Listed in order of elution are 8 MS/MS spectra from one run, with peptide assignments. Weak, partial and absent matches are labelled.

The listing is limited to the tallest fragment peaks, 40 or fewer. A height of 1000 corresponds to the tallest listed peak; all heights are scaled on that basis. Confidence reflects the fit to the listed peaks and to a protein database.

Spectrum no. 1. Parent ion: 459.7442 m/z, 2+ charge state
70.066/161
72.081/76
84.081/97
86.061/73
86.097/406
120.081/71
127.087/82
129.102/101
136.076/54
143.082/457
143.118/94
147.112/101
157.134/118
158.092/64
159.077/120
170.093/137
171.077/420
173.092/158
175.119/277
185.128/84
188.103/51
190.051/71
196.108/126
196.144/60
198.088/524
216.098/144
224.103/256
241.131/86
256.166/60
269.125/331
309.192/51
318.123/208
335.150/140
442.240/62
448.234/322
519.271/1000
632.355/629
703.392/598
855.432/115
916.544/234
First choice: [Carbamidomethyl]-GTAIAIC[Carbamidomethyl]R - moderate, 70%; else something unlisted - very low, 30%
Peaks accounted for:
86.097: immonium L/I
157.134: int AI-28
158.092: y1-17
173.092: int TA
175.119: y1
185.128: int AI
188.103: a2
198.088: b2-18
216.098: b2
256.166: int AIA
269.125: b3-18
318.123: y2-17
335.150: y2
448.234: y3
519.271: y4
632.355: y5
703.392: y6

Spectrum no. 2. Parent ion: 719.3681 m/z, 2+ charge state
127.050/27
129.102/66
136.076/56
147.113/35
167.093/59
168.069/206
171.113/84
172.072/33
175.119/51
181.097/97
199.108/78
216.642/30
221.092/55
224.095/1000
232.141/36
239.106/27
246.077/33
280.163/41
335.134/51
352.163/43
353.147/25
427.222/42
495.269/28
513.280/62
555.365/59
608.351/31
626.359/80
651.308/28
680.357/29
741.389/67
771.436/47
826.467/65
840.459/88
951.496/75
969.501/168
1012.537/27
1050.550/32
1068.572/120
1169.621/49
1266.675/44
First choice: GNPTVEVDLH[Carbamidomethyl]TAK - moderate, 70%; else something unlisted - very low, 30%
Peaks accounted for:
129.102: y1-18
147.113: y1
172.072: b2
352.163: b4-18
353.147: b4-17
427.222: int PTVE
495.269: y4-18
513.280: y4
608.351: y5-18
626.359: y5
741.389: y6
840.459: y7
951.496: y8-18
969.501: y8
1068.572: y9
1169.621: y10
1266.675: y11

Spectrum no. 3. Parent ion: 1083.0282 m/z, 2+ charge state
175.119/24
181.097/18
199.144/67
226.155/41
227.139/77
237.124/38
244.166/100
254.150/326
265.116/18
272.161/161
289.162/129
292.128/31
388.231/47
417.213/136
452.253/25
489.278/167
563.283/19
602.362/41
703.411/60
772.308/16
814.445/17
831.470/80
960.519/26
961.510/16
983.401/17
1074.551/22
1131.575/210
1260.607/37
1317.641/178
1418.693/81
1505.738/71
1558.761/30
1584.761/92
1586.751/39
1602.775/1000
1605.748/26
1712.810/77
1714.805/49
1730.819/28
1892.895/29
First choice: [Carbamidomethyl]-ITYQPSTGEGNEQTITVGGR - moderate, 65%; else something unlisted - very low, 35%
Peaks accounted for:
175.119: y1
237.124: int TY-28
244.166: a2
254.150: b2-18
265.116: int TY
272.161: b2
289.162: y3
292.128: int YQ
388.231: y4
417.213: b3-18
489.278: y5
563.283: b4
602.362: y6
703.411: y7
814.445: y8-17
831.470: y8
960.519: y9
1074.551: y10
1131.575: y11
1317.641: y13
1418.693: y14
1584.761: y16-18
1602.775: y16
1712.810: y17-18
1730.819: y17

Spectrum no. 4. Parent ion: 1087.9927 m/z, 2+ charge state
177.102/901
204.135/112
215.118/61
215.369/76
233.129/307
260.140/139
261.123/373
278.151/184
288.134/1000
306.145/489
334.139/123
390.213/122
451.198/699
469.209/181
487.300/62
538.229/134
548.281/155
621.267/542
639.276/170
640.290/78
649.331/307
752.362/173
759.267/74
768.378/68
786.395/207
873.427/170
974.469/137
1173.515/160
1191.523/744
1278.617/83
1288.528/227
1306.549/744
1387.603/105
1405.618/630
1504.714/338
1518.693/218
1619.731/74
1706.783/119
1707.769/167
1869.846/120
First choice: [Carbamidomethyl]-FTYSTLVDGC[Carbamidomethyl]TSHTGTWGK - moderate, 75%; else something unlisted - very low, 25%
Peaks accounted for:
177.102: a1
204.135: y2
278.151: a2
288.134: b2-18
306.145: b2
390.213: y3
451.198: b3-18
469.209: b3
538.229: b4-18
548.281: y5
639.276: b5-18
649.331: y6
752.362: b6-18
768.378: y7-18
786.395: y7
873.427: y8
974.469: y9
1173.515: y11-18
1191.523: y11
1288.528: y12-18
1306.549: y12
1387.603: y13-18
1405.618: y13
1518.693: y14
1706.783: y16
1869.846: y17

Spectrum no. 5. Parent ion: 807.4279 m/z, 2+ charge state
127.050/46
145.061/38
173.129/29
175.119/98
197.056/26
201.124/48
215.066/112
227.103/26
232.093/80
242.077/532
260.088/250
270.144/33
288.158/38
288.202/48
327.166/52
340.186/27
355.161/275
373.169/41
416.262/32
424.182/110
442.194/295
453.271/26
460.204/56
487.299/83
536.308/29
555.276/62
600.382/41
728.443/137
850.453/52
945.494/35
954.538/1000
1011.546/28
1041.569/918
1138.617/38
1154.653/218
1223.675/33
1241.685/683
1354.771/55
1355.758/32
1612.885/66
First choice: [Carbamidomethyl]-DSISLSPEQLAQLR - moderate, 70%; else something unlisted - very low, 30%
Peaks accounted for:
145.061: a1
173.129: int SI-28
175.119: y1
201.124: int SI
227.103: int PE
232.093: a2
242.077: b2-18
260.088: b2
270.144: int SIS-18
288.158: int SIS
288.202: y2
355.161: b3-18
373.169: b3
416.262: y3
442.194: b4-18
460.204: b4
487.299: y4
555.276: b5-18
600.382: y5
728.443: y6
954.538: y8
1041.569: y9
1154.653: y10
1223.675: y11-18
1241.685: y11
1354.771: y12

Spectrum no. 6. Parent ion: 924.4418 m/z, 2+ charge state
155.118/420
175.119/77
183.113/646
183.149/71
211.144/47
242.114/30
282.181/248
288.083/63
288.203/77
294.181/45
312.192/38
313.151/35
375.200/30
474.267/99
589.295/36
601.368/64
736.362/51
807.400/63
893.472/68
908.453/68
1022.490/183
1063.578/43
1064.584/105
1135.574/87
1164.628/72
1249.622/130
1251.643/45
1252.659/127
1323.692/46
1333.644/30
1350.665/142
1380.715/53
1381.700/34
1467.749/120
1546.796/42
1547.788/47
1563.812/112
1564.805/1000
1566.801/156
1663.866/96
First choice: [Carbamidomethyl]-DDPLTNLNTAFDVAER - moderate, 65%; else DD[Carbamidomethyl]PLTNLNTAFDVAER - very low, 5%; else something unlisted - very low, 30%
Peaks accounted for under the best match:
175.119: y1
288.083: b2
294.181: int PLT-18
312.192: int PLT
375.200: y3
474.267: y4
589.295: y5
736.362: y6
807.400: y7
908.453: y8
1022.490: y9
1135.574: y10
1249.622: y11
1333.644: y12-17
1350.665: y12

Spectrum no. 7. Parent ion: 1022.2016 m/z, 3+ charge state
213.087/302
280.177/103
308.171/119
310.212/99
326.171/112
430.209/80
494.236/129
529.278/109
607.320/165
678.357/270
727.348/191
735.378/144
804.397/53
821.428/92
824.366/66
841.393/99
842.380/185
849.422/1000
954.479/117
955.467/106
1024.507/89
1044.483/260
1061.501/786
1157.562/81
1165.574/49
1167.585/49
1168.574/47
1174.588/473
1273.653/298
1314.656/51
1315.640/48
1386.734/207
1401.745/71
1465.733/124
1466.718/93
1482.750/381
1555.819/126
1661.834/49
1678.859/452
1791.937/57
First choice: [Carbamidomethyl]-HIADLAGNPDLVLPVPAFNVINGGSHAGNK - low, 50%; else H[Carbamidomethyl]IADLAGNPDLVLPVPAFNVINGGSHAGNK - very low, 20%; else something unlisted - very low, 30%
Peaks accounted for under the best match:
213.087: int PD
280.177: a2
308.171: b2
310.212: int VLP
326.171: int PDL
430.209: int PAFN
494.236: b4
529.278: int PAFNV
607.320: b5
678.357: b6
727.348: y8
735.378: b7
821.428: a8
824.366: y9-17
841.393: y9
849.422: b8
954.479: y10
1044.483: b10-17
1061.501: b10
1157.562: b11-17
1167.585: y12
1174.588: b11
1273.653: b12
1314.656: y13
1386.734: b13
1482.750: y15
1661.834: y17-17
1678.859: y17
1791.937: y18

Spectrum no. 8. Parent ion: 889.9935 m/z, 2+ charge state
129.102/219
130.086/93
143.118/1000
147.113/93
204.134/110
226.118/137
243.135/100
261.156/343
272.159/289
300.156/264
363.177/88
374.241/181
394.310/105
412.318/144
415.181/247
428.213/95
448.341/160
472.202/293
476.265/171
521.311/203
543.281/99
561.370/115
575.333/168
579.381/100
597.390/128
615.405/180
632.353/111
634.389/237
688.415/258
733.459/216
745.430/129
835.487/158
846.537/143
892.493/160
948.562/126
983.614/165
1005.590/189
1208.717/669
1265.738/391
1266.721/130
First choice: [Carbamidomethyl]-IEDGVPQHLVLFLGGK - moderate, 70%; else something unlisted - very low, 30%
Peaks accounted for:
129.102: y1-18
130.086: y1-17
143.118: a1
147.113: y1
204.134: y2
226.118: int PQ
261.156: y3
272.159: a2
300.156: b2
363.177: int PQH
374.241: y4
415.181: b3
472.202: b4
476.265: int PQHL
521.311: y5
575.333: int PQHLV
634.389: y6
688.415: int PQHLVL
733.459: y7
846.537: y8
983.614: y9
1208.717: y11

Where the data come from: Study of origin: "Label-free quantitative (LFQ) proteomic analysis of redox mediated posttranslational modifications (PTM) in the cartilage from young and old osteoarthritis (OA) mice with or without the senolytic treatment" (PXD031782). The sample was sourced from Mus musculus. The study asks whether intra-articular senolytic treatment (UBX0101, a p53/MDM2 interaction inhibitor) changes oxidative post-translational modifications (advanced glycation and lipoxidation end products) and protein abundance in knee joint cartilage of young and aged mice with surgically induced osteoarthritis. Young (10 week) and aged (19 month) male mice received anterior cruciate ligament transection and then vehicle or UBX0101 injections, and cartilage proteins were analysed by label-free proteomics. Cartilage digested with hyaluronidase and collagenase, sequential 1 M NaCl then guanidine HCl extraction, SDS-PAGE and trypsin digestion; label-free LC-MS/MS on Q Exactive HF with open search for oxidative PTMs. Recorded for this sample: strain: C57BL/6; material: knee joint cartilage; health: osteoarthritis (anterior cruciate ligament transection). Proteins were proteolysed with trypsin. Data were collected on Q Exactive HF.